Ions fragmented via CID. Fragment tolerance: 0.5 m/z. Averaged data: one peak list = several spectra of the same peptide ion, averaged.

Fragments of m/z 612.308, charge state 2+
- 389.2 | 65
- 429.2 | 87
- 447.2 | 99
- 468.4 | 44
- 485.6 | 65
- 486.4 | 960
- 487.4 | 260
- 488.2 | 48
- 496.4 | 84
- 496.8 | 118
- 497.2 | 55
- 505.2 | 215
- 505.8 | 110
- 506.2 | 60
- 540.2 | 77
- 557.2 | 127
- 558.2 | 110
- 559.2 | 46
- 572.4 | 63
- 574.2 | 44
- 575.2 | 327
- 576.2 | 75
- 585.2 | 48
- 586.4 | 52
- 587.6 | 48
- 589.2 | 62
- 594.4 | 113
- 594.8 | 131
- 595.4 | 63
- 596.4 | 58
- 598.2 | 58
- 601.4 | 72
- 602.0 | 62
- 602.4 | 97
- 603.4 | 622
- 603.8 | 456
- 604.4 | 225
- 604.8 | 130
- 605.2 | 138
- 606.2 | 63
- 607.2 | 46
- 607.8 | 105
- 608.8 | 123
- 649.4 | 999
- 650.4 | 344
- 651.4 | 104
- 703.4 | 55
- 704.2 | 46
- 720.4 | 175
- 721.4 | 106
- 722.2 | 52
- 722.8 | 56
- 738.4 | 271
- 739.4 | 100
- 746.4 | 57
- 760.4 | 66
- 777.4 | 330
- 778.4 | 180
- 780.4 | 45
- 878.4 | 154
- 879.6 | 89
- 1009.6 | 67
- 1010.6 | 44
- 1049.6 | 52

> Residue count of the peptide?
Length: 10 residues.

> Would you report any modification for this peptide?
Nope.

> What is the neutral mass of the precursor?
Taking the proton mass 1.00728 off the m/z and then multiplying by 2 gives 1222.601 Da.

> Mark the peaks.
486.4: y4 | 649.4: y5 | 777.4: y6 | 878.4: y7 | 1009.6: y8 | 505.2: y8++ | 447.2: b4 | 575.2: b5 | 738.4: b6 | 1049.6: b9 | 760.4: y6-NH3 | 429.2: b4-H2O | 557.2: b5-H2O | 720.4: b6-H2O | 603.4: parent-H2O++ | 487.4: y4 isotope | 576.2: b5 isotope | 650.4: y5 isotope | 721.4: b6-H2O isotope | 739.4: b6 isotope | 778.4: y6 isotope | 879.6: y7 isotope | 1010.6: y8 isotope

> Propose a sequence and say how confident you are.
VDMTQYPTIR [99%]

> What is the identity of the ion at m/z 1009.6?
Identity of m/z 1009.6: y8 - the last 8 residues (MTQYPTIR), charge 1+.

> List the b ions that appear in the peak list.
b4, b5, b6 and b9.

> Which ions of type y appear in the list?
y4, y5, y6, y7 and y8.